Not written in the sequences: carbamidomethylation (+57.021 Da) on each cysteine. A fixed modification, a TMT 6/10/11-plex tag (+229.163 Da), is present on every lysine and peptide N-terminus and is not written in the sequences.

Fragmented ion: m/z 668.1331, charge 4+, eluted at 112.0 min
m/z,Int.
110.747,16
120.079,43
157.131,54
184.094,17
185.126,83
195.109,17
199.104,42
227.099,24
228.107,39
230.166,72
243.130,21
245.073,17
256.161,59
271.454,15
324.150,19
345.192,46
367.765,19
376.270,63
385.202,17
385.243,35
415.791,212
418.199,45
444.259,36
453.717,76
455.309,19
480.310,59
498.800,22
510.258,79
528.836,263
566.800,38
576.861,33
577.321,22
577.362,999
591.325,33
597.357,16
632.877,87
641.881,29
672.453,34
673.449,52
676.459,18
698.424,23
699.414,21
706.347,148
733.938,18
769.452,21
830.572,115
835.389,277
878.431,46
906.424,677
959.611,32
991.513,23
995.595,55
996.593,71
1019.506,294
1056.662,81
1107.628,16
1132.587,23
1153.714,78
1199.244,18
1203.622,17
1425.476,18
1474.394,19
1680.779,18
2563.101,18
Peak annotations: 376.270 = y1 | 830.572 = y3 | 415.791 = y3 2+ | 959.611 = y4 | 480.310 = y4 2+ | 1056.662 = y5 | 528.836 = y5 2+ | 1153.714 = y6 | 577.362 = y6 2+ | 385.243 = y6 3+ | 641.881 = y7 2+ | 698.424 = y8 2+ | 733.938 = y9 2+ | 769.452 = y10 2+ | 345.192 = b1 | 444.259 = b2 | 591.325 = b3 | 706.347 = b4 | 835.389 = b5 | 906.424 = b6 | 1019.506 = b7 | 1132.587 = b8 | 1203.622 = b9 | 632.877 = y7-H2O 2+ | 878.431 = a6 | 991.513 = a7 | 157.131 = internal AI-CO | 185.126 = internal AI | 195.109 = internal PP | 199.104 = internal EP-CO | 227.099 = internal EP | 243.130 = internal LE | 245.073 = internal DE | 256.161 = internal LAA | 324.150 = internal EPP | 385.202 = internal AALE | 455.309 = internal PK | 120.079 = imm. F | 230.166 = tag ion
Leading candidate: N(+0.98)VFDEAILAALEPPEPKK
Est. probability: 99%
Theoretical neutral mass: 2668.5296 Da; Precursor neutral mass: 2668.503 Da; Residues whose order the peaks leave open: P16-K17

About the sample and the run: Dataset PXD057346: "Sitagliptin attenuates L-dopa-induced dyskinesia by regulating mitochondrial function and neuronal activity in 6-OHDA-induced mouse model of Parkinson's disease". Sampled organism(s): Mus musculus. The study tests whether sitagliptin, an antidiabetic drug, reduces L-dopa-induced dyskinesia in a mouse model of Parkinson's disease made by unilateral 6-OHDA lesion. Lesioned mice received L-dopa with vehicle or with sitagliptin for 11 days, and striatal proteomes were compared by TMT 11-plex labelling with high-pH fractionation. Conditions of this sample: run type: fraction series; material: striatum; mixed conditions: vehicle + L-dopa and sitagliptin + L-dopa; fraction: fraction 01. The protease here was trypsin. Instrument and fragmentation method: Orbitrap Exploris 240, HCD.